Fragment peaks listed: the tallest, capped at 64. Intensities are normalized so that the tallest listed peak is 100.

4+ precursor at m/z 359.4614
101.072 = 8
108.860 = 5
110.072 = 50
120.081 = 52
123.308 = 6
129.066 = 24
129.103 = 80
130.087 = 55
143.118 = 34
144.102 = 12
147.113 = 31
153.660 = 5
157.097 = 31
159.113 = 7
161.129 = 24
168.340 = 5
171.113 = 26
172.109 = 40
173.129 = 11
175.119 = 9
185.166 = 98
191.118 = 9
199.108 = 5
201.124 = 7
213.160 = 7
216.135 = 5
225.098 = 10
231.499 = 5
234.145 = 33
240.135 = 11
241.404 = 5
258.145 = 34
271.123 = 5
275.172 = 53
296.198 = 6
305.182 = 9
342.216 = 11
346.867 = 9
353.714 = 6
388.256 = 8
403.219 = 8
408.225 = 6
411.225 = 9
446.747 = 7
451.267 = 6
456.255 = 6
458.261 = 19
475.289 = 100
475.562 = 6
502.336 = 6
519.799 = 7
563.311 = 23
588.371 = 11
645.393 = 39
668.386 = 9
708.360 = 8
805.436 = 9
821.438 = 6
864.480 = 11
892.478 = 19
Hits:
1. LVPSHMRPVLASK: confident, 99%
Chemical formula: C64H111N19O16S | Precursor error: -0.8 ppm | Intensity explained: 38% | Protein match: Protein kinase gsk3 (prk-1, V5ILY7) | Organism: Neurospora crassa | Neutral mass: 1433.816 Da | Order taken from the database: L1-V2, M6-R7, P8-L10
Marked peaks:
* 147.11 = y1
* 234.15 = y2
* 305.18 = y3
* 451.27 = y8²⁺
* 519.80 = y9²⁺
* 346.87 = y9³⁺
* 563.31 = y10²⁺
* 408.23 = y11³⁺
* 213.16 = b2
* 821.44 = b7
* 411.23 = b7²⁺
* 129.10 = y1-H2O
* 130.09 = y1-NH3
* 216.14 = y2-H2O
* 201.12 = y4-NH3²⁺
* 185.17 = a2
* 110.07 = H immonium

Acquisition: This one is from Neurospora crassa. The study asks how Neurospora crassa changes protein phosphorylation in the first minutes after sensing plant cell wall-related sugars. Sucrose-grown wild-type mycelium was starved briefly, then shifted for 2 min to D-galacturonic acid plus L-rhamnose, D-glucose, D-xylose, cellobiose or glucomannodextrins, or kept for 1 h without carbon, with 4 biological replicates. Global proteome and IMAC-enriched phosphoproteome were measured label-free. Recorded for this sample: strain: FGSC 2489; genotype: wild type; medium: Vogel's salts, pre-grown on 2% sucrose; treatment: cellobiose; dose: 0.5%; time: 2 minute. Proteins were subjected to digestion with trypsin. Source instrument: Q Exactive.